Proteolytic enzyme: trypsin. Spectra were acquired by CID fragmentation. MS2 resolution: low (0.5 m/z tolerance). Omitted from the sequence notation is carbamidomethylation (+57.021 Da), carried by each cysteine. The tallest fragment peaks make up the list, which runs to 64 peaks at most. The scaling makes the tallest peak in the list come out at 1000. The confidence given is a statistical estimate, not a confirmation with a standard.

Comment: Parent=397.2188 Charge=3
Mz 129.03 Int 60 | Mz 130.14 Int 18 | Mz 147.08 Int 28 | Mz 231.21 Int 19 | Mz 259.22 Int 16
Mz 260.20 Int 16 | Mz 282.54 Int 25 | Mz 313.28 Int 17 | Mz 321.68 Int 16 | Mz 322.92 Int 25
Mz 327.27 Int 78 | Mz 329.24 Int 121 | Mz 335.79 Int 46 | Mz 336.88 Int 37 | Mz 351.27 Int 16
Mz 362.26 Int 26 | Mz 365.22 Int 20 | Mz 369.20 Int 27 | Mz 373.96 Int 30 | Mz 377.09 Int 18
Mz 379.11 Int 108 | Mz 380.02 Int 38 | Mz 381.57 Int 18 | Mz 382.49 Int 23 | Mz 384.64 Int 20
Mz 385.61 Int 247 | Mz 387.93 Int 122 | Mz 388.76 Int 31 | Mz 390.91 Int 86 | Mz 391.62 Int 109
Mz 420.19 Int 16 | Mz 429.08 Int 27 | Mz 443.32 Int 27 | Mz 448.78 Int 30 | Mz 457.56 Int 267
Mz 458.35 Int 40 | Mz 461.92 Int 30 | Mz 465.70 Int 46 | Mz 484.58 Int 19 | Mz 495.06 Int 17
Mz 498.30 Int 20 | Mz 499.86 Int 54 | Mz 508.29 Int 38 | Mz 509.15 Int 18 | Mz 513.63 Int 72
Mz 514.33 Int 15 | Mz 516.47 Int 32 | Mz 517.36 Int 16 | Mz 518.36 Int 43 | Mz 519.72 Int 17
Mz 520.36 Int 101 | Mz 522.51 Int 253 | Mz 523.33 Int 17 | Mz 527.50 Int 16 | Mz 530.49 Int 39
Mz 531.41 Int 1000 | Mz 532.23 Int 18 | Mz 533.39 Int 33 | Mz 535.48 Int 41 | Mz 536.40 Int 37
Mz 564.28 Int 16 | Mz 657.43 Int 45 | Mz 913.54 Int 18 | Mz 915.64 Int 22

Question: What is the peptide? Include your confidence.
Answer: KFGTVHEMIK [99%]

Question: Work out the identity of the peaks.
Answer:
y9²⁺	531.41
b9²⁺ or y9-H2O²⁺	522.51
y5²⁺	329.24
y6²⁺	379.11
y4	520.36
b6²⁺	335.79
b8²⁺	465.70
y5	657.43
b5	533.39
y1	147.08

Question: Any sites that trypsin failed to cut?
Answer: Cleavage did not occur after K1; the total is 1.